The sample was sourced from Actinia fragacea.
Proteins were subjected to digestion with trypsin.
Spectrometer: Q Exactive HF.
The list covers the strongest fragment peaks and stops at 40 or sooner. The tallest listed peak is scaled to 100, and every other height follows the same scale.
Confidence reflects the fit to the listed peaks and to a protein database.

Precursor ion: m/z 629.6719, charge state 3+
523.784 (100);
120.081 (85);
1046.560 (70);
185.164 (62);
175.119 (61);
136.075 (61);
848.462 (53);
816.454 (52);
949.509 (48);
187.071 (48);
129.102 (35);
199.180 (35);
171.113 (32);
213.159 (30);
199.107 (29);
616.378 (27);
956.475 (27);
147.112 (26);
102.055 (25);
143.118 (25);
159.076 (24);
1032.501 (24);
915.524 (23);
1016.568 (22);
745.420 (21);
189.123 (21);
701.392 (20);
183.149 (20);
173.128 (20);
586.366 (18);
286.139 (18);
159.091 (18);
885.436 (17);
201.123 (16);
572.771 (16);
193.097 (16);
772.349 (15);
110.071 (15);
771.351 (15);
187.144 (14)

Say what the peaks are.
m/z 175.119: y1
m/z 616.378: y5
m/z 745.420: y6
m/z 816.454: y7
m/z 915.524: y8
m/z 1016.568: y9
m/z 187.071: b2
m/z 286.139: b3
m/z 159.076: a2
m/z 102.055: imm E
m/z 120.081: imm F

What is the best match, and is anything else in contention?
DAVPLNNFTVAESQILR (99%)
Probable co-eluting peptide: VIPTFDALNLR/2 at m/z 629.86, with b2 213.159, y5 586.366, y6 701.392, y7 848.462, y8 949.509, y9 1046.560